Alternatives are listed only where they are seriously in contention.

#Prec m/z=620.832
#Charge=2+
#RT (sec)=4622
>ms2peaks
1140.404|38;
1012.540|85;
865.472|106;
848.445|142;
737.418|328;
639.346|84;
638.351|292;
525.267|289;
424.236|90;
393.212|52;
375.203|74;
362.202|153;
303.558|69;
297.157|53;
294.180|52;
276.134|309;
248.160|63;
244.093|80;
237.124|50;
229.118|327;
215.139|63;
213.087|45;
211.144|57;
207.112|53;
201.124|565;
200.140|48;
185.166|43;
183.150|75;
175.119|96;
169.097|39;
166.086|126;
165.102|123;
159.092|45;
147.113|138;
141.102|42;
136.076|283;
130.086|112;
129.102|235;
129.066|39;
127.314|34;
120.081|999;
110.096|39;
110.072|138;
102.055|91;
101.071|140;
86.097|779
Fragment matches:
imm(L/I): 86.097
imm(Q): 101.071
imm(F): 120.081
y1-H2O: 129.102
y1-NH3: 130.086
imm(Y): 136.076
y1: 147.113
a2: 201.124
b2: 229.118
y2: 248.160
int. FQ: 276.134
y3: 362.202
int. FQV: 375.203
y7-H2O(2+): 424.236
y4: 525.267
y5: 638.351
y6: 737.418
y7-NH3: 848.445
y7: 865.472
y8: 1012.540
Suggested sequence: DLFQVIYNTK, probability 0.99
Modified residues: none; Elemental formula: C58H89N13O17; Matched intensity: 77%; Backbone bonds with an ion: 8 of 9; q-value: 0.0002; Measured neutral mass: 1239.649 Da; Order not shown by the fragments: D1-L2

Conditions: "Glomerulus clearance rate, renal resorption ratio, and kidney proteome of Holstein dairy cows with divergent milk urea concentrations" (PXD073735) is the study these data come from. Sample organism: Bos taurus. The protease here was trypsin. Spectrometer: Q Exactive HF.